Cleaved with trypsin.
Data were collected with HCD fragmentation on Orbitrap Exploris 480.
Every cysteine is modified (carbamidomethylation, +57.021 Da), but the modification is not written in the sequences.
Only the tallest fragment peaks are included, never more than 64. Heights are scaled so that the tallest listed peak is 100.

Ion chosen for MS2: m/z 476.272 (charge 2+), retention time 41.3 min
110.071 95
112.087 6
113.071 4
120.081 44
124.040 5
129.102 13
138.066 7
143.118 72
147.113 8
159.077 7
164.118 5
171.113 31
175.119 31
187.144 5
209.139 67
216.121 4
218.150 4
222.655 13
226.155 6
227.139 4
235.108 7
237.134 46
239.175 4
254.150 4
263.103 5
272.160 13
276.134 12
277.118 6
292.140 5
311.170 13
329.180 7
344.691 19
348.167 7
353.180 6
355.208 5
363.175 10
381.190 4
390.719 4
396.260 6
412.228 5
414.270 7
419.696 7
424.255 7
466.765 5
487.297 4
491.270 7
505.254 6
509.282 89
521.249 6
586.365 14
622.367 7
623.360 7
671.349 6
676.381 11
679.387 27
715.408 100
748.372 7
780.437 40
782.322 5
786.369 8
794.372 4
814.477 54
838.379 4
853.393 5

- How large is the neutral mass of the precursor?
  The neutral mass is 950.529 Da, from (m/z − 1.00728) × 2.

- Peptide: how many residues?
  Length: 8 residues.

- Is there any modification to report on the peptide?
  No, none.

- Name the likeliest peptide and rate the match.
  HVEVQIAR, probability 95%

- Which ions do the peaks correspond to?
  110.071 H immonium
112.087 R-NH3 immonium
175.119 y1
209.139 a2
237.134 b2
344.691 b6-H2O++
348.167 b3-H2O
487.297 y4
586.365 y5
715.408 y6
814.477 y7
Looks chimeric with: GLTGLPGHAK [z=2] - y1 147.113, b2 171.113, y2 218.150, b3 272.160, b4 329.180, y3 355.208, y4 412.228, y5 509.282, y6 622.367, y7 679.387, y8 780.437